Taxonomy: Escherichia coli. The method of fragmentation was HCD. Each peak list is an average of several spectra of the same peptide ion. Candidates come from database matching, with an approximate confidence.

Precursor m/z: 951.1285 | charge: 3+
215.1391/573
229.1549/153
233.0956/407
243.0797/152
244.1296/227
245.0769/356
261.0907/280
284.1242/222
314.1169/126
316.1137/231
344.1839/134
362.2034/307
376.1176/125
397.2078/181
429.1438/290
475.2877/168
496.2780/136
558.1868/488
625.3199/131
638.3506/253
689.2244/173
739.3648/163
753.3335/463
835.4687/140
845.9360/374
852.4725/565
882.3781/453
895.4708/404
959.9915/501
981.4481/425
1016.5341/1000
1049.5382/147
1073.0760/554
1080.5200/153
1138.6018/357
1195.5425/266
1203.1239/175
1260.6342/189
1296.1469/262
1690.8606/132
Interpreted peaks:
m/z 362.2034: y3
m/z 475.2877: y4
m/z 1690.8606: y14
m/z 845.9360: y14++
m/z 895.4708: y15++
m/z 959.9915: y16++
m/z 1016.5341: y17++
m/z 1073.0760: y18++
m/z 1138.6018: y19++
m/z 1203.1239: y20++
m/z 1260.6342: y21++
m/z 1296.1469: y22++
m/z 261.0907: b2
m/z 243.0797: b2-H2O
m/z 314.1169: b3-H2O
m/z 429.1438: b4-H2O
m/z 558.1868: b5-H2O
m/z 689.2244: b6-H2O
m/z 233.0956: a2
m/z 245.0769: internal-DE
m/z 316.1137: internal-ADE
m/z 376.1176: internal-DEM
Candidate sequences:
- EMADEMILEVGLQMMREELQLSQK 90%
PTMs: none | Chemical formula: C119H203N31O41S4 | Monoisotopic mass: 2850.3636 Da | Explained intensity: 60% | Bonds covered: 11 of 23